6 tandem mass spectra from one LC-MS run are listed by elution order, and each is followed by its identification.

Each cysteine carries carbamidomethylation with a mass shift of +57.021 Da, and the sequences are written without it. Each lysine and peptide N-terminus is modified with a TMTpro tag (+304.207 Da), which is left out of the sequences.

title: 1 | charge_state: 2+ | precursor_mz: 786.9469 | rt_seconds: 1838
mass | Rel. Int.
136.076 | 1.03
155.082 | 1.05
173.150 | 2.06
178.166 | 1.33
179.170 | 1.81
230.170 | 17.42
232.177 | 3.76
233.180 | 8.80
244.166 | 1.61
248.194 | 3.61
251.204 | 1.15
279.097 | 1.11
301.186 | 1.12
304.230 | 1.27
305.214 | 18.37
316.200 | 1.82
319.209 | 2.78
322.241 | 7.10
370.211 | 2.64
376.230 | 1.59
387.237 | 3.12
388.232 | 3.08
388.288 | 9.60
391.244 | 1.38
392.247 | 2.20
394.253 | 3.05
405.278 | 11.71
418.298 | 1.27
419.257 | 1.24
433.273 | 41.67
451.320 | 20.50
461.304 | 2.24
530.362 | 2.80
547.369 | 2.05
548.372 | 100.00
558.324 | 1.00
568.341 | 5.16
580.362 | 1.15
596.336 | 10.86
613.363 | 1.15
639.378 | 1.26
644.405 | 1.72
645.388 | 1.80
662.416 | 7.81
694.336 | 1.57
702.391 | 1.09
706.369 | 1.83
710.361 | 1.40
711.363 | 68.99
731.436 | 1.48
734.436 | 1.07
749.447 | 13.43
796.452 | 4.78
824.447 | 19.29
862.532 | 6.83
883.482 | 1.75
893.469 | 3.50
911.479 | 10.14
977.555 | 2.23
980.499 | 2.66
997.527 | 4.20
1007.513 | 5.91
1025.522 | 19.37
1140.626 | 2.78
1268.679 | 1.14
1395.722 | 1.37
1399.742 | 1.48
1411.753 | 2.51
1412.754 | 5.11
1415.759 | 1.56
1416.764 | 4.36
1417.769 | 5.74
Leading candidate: QYDISNPK - 99%
Calculated mass: 1571.8805 Da
Matched intensity: 76%
Order taken from the database: none
What each peak is: 136.08 Imm-Y | 279.10 int(YD) | 305.21 whole tag | 405.28 a1 | 433.27 b1 | 451.32 y1 | 530.36 y2-H2O | 548.37 y2 | 568.34 a2 | 596.34 b2 | 644.41 y3-H2O | 645.39 y3-NH3 | 662.42 y3 | 694.34 b3-NH3 | 711.36 b3 | 731.44 y4-H2O | 749.45 y4 | 796.45 a4 | 824.45 b4 | 862.53 y5 | 883.48 a5 | 893.47 b5-H2O | 911.48 b5 | 977.56 y6 | 997.53 a6 | 1007.51 b6-H2O | 1025.52 b6 | 1140.63 y7

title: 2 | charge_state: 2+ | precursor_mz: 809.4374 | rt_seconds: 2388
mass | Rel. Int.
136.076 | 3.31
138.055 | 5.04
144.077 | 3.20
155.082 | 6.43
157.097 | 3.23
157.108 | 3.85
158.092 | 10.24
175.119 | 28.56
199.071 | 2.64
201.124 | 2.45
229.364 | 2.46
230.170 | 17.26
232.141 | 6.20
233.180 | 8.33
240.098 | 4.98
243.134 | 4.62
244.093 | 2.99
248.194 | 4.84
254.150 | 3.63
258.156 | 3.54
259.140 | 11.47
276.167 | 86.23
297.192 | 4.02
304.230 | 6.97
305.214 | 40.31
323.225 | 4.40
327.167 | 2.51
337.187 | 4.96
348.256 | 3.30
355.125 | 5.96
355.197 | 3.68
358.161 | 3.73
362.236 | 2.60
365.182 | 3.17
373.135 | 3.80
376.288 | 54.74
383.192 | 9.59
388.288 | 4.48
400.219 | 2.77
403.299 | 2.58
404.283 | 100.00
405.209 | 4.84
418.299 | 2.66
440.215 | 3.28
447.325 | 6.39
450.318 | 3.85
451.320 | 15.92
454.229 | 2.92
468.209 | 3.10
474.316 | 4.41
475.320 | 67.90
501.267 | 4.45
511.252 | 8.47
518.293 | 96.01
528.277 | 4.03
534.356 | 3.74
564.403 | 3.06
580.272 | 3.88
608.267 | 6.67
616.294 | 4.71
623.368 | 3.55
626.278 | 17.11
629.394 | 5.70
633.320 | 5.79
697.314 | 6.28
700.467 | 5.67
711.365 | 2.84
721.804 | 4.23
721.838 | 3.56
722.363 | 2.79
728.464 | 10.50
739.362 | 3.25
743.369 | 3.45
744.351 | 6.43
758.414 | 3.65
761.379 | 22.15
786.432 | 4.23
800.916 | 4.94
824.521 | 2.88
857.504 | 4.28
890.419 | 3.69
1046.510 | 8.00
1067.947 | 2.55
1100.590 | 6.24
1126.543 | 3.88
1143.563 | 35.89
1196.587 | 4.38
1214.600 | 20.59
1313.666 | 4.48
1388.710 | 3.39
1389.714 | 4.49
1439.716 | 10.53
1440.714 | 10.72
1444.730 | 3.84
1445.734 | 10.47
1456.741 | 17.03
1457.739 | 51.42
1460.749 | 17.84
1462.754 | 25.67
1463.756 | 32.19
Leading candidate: VAPGVEQDLETR - 90%
Calculated mass: 1616.8694 Da
Matched intensity: 65%
Order taken from the database: none
What each peak is: 155.08 int(PG) | 157.10 int(GV) | 157.11 y1-H2O | 158.09 y1-NH3 | 175.12 y1 | 243.13 int(LE) | 244.09 int(QD) | 254.15 int(PGV) | 258.16 y2-H2O | 259.14 y2-NH3 | 276.17 y2 | 305.21 whole tag | 355.13 int(EQD-H2O) | 358.16 int(DLE) | 373.14 int(EQD) | 376.29 a1 | 383.19 int(PGVE) | 404.28 b1 | 405.21 y3 | 447.33 a2 | 475.32 b2 | 501.27 y4-NH3 | 511.25 int(PGVEQ) | 518.29 y4 | 616.29 y5-NH3 | 626.28 int(PGVEQD) | 629.39 b4 | 633.32 y5 | 700.47 a5 | 728.46 b5 | 743.37 y6-H2O | 744.35 y6-NH3 | 761.38 y6 | 857.50 b6 | 890.42 y7 | 1046.51 y9 | 1100.59 b8 | 1126.54 y10-NH3 | 1143.56 y10 | 1196.59 y11-H2O | 1214.60 y11

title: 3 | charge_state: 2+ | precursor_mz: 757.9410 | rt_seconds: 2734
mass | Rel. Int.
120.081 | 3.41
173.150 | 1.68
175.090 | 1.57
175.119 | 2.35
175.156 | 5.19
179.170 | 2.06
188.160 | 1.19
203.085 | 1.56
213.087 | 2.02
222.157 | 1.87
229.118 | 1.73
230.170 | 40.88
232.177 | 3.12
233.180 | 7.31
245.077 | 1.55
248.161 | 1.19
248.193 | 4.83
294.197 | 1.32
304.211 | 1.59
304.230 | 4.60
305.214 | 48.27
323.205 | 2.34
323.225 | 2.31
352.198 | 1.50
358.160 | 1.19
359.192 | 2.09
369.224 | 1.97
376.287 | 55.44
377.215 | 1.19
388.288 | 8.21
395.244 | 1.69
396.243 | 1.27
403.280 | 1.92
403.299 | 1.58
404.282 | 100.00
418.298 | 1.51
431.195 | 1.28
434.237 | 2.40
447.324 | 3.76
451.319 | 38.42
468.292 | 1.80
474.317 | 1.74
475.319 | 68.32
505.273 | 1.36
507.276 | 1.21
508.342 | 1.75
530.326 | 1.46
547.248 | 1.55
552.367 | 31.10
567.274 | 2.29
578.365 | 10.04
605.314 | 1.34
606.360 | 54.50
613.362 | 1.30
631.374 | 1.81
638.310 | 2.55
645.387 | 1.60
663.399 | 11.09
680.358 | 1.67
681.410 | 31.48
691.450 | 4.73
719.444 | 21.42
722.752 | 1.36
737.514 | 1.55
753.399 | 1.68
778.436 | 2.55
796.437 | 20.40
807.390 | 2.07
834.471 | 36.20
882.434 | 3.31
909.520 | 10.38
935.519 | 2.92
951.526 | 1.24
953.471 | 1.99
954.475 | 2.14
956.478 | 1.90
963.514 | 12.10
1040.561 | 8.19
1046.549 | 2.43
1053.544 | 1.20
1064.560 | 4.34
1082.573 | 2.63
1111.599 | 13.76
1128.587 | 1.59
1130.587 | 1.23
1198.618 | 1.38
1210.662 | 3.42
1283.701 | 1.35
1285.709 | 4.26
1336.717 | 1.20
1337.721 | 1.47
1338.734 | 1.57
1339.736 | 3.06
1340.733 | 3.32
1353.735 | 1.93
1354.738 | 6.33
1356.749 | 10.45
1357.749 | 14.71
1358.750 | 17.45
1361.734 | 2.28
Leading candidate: VAMIDETK - 99%
Calculated mass: 1513.8671 Da
Matched intensity: 71%
Order taken from the database: none
What each peak is: 175.09 int(AM-CO) | 203.09 int(AM) | 229.12 int(ID) | 245.08 int(DE) | 305.21 whole tag | 358.16 int(IDE) | 376.29 a1 | 404.28 b1 | 431.20 int(AMID) | 447.32 a2 | 451.32 y1 | 475.32 b2 | 552.37 y2 | 578.37 a3 | 606.36 b3 | 663.40 y3-H2O | 681.41 y3 | 691.45 a4 | 719.44 b4 | 796.44 y4 | 834.47 b5 | 909.52 y5 | 935.52 a6 | 963.51 b6 | 1040.56 y6 | 1046.55 b7-H2O | 1064.56 b7 | 1111.60 y7

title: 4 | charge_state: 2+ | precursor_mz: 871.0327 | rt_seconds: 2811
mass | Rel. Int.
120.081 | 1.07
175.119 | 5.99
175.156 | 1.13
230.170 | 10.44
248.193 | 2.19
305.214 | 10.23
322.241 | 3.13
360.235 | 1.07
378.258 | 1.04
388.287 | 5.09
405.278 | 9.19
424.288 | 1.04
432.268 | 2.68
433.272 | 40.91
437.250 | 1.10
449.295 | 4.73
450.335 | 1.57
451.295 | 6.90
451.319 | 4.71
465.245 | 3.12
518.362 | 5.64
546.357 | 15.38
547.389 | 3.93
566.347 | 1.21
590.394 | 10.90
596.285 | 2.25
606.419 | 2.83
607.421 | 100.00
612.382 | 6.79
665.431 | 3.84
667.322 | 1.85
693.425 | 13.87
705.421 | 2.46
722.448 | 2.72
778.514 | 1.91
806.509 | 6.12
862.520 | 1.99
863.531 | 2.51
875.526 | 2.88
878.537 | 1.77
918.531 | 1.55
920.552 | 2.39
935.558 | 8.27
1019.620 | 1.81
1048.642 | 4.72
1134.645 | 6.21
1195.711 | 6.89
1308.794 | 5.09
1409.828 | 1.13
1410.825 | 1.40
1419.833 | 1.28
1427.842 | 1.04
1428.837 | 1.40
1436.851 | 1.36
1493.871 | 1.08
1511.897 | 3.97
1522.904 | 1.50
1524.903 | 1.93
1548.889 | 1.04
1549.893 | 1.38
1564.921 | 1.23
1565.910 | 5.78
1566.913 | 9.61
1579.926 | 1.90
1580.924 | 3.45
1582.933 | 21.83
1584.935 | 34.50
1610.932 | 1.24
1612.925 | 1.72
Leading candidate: QIFLGGVDKR - 99%
Calculated mass: 1740.0543 Da
Matched intensity: 61%
Order taken from the database: none
What each peak is: 120.08 Imm-F | 175.12 y1 | 305.21 whole tag | 405.28 a1 | 433.27 b1 | 518.36 a2 | 546.36 b2 | 590.39 y2-NH3 | 607.42 y2 | 665.43 a3 | 693.43 b3 | 705.42 y3-NH3 | 722.45 y3 | 778.51 a4 | 806.51 b4 | 862.52 prec-NH3++ | 863.53 b5 | 878.54 y5 | 918.53 y6-NH3 | 920.55 b6 | 935.56 y6 | 1019.62 b7 | 1048.64 y7 | 1134.65 b8 | 1195.71 y8 | 1308.79 y9

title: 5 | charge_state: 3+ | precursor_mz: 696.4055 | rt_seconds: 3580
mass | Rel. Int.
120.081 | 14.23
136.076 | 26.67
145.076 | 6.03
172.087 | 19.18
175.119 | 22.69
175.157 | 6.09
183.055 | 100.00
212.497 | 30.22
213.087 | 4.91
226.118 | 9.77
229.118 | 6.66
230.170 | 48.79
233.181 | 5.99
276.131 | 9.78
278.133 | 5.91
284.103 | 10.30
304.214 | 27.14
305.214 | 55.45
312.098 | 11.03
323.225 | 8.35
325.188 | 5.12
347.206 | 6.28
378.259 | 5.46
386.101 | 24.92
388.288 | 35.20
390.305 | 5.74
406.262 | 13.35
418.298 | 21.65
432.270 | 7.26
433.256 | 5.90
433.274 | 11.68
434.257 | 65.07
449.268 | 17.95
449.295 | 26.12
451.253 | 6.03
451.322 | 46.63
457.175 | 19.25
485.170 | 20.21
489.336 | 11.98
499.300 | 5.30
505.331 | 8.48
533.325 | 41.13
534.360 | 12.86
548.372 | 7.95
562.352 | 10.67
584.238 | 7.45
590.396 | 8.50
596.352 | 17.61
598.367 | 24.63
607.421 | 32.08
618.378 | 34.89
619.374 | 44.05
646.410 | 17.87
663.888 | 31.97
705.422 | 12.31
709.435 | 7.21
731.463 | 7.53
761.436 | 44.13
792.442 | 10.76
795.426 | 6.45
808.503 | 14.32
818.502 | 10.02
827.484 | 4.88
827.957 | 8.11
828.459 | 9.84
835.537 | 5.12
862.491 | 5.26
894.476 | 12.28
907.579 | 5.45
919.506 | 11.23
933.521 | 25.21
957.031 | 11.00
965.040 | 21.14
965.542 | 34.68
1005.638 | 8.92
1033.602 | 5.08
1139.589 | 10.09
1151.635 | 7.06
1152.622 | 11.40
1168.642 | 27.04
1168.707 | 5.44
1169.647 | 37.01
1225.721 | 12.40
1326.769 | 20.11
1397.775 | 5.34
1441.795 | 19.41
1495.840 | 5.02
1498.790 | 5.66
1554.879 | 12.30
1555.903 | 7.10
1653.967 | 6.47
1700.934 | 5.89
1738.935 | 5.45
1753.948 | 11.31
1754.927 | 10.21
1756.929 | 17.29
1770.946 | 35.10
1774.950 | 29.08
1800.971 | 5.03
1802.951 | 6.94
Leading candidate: EVIDTGYGILDRK - 99%
Calculated mass: 2086.1920 Da
Matched intensity: 33%
Order taken from the database: L10-D11
What each peak is: 136.08 Imm-Y | 304.21 y2++ | 305.21 whole tag | 406.26 a1 | 434.26 b1 | 451.32 y1 | 505.33 a2 | 533.33 b2 | 590.40 y2-NH3 | 607.42 y2 | 646.41 b3 | 663.89 y9++ | 705.42 y3-NH3 | 761.44 b4 | 818.50 y4-NH3 | 827.48 y12++ | 835.54 y4 | 862.49 b5 | 919.51 b6 | 1005.64 y6 | 1139.59 b8 | 1168.71 y7 | 1225.72 y8 | 1326.77 y9 | 1441.80 y10 | 1554.88 y11

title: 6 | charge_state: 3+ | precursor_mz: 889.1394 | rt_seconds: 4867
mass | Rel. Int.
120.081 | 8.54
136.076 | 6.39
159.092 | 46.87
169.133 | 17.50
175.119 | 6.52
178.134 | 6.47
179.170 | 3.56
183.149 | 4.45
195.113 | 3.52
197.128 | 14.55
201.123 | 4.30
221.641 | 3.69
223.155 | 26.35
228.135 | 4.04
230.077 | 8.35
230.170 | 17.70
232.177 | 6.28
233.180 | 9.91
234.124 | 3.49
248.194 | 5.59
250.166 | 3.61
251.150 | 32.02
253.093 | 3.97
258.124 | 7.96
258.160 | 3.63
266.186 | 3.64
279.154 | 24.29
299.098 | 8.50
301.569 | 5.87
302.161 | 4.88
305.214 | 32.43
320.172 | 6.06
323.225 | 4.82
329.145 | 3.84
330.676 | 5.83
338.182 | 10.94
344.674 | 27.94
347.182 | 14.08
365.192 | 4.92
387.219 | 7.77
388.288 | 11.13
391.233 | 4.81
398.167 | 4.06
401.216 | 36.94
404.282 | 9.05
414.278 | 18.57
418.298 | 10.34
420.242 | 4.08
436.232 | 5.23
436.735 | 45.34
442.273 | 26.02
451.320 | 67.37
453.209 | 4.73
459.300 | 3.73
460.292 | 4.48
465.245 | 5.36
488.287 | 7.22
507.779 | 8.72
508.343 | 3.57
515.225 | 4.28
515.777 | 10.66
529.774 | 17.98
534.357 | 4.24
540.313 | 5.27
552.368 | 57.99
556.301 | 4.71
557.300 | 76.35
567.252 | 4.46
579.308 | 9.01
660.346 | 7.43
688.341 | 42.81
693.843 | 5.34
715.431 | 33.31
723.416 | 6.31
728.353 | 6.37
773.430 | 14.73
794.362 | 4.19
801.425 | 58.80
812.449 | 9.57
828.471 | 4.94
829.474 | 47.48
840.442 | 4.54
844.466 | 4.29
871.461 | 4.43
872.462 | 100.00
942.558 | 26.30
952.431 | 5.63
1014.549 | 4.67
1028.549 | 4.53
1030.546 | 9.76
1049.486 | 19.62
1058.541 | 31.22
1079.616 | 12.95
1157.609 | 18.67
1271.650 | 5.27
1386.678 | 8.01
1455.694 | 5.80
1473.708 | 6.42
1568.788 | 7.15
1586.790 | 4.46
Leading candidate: HDMLAWVNDSLHLNYTK - 99%
Calculated mass: 2664.3979 Da
Matched intensity: 76%
Order taken from the database: none
What each peak is: 136.08 Imm-Y | 159.09 Imm-W | 201.12 int(SL) | 221.64 b1++ | 223.16 int(LH-CO) | 228.14 int(LN) | 230.08 int(ND) | 251.15 int(LH) | 258.12 int(AW) | 279.15 b2++ | 305.21 whole tag | 320.17 int(SLH-H2O) | 329.15 int(VND) | 338.18 int(SLH) | 344.67 b3++ | 365.19 int(HLN) | 401.22 b4++ | 414.28 a1 | 436.74 b5++ | 442.27 b1 | 451.32 y1 | 453.21 int(DSLH) | 515.23 int(WVND) | 529.77 b6++ | 534.36 y2-H2O | 540.31 y6++ | 552.37 y2 | 557.30 b2 | 579.31 b7++ | 660.35 a3 | 688.34 b3 | 693.84 b9++ | 715.43 y3 | 728.35 b10-H2O++ | 773.43 a4 | 801.43 b4 | 812.45 y4-NH3 | 829.47 y4 | 844.47 a5 | 872.46 b5 | 942.56 y5 | 1030.55 a6 | 1058.54 b6 | 1079.62 y6 | 1157.61 b7 | 1271.65 b8 | 1386.68 b9 | 1455.69 b10-H2O | 1473.71 b10 | 1568.79 b11-H2O | 1586.79 b11

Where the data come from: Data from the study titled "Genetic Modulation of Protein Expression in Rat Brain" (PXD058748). This sample is of Rattus norvegicus origin. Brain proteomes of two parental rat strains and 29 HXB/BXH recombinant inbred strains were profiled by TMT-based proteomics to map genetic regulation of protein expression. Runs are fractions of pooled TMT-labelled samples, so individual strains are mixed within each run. Sample details: material: whole brain. The enzyme used for digestion was trypsin. Tandem mass spectra were obtained on Orbitrap Fusion by means of HCD fragmentation.